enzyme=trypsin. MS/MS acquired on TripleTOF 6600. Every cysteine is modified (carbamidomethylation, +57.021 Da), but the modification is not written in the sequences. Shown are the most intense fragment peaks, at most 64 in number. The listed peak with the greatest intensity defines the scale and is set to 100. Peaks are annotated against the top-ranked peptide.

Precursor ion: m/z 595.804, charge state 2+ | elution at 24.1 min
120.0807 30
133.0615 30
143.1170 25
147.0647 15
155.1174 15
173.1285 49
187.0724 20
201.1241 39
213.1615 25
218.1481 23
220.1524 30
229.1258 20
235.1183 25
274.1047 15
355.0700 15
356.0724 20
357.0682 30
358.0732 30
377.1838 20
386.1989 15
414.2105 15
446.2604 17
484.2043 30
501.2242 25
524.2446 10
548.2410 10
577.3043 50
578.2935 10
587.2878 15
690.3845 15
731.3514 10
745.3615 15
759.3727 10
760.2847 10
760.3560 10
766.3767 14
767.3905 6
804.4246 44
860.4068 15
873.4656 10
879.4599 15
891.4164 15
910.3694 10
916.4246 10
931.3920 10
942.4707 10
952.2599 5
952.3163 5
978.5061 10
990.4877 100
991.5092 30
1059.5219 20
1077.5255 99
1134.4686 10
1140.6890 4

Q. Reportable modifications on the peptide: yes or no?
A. Nope.

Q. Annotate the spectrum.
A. a_2 at 173.1285, GE internal at 187.0724, b_2 at 201.1241, y_2 at 218.1481, SGE internal at 274.1047, y_4 at 446.2604, b_5-NH3 at 484.2043, b_5 at 501.2242, y_5 at 577.3043, precursor-NH3^2+ at 587.2878, y_6 at 690.3845, b_7 at 745.3615, y_7 at 804.4246, y_9 at 990.4877, y_10-H2O at 1059.5219, y_10 at 1077.5255

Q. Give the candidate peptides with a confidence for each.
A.
#1 ISGENLMVEAK: highly likely, 90%

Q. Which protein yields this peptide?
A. SBg7S (LOC101504144, A0A1S2XV08), residues 367 to 377.